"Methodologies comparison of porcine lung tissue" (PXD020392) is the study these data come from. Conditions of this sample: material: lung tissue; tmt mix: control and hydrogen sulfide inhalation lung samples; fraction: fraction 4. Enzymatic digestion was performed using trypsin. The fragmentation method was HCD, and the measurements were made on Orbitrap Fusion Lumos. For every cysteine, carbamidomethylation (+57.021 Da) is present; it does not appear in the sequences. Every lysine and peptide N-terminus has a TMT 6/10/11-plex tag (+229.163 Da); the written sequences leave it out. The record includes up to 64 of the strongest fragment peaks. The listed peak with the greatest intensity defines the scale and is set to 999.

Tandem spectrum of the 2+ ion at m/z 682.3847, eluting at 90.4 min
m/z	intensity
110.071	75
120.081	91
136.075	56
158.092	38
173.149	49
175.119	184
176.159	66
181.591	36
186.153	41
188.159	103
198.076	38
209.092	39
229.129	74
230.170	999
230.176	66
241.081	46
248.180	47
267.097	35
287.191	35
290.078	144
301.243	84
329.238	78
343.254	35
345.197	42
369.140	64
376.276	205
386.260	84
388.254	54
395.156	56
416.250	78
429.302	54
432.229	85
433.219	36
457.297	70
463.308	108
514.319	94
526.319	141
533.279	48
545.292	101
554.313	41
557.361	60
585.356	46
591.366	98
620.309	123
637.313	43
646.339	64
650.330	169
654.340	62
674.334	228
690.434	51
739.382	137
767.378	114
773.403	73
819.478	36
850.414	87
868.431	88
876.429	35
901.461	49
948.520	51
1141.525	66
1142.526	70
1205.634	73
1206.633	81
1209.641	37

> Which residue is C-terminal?
It is lysine (K).

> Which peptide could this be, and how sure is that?
WEEVQSK
Estimated confidence: 0.99
Not ruled out: -

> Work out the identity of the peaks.
mz,ion
230.170,tag ion
376.276,y(1)
388.254,a(1)
416.250,b(1)
463.308,y(2)
545.292,b(2)
591.366,y(3)
646.339,a(3)
674.334,b(3)
690.434,y(4)
773.403,b(4)
819.478,y(5)
901.461,b(5)
948.520,y(6)

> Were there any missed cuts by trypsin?
Missed cleavages: none.

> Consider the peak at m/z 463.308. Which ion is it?
At m/z 463.308 the ion is y(2), which denotes the last 2 residues (SK), charge 1+.

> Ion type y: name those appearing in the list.
y1, y2, y3, y4, y5 and y6.

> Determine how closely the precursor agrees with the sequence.
The theoretical m/z is 682.3847, which gives an error of 0.0 ppm.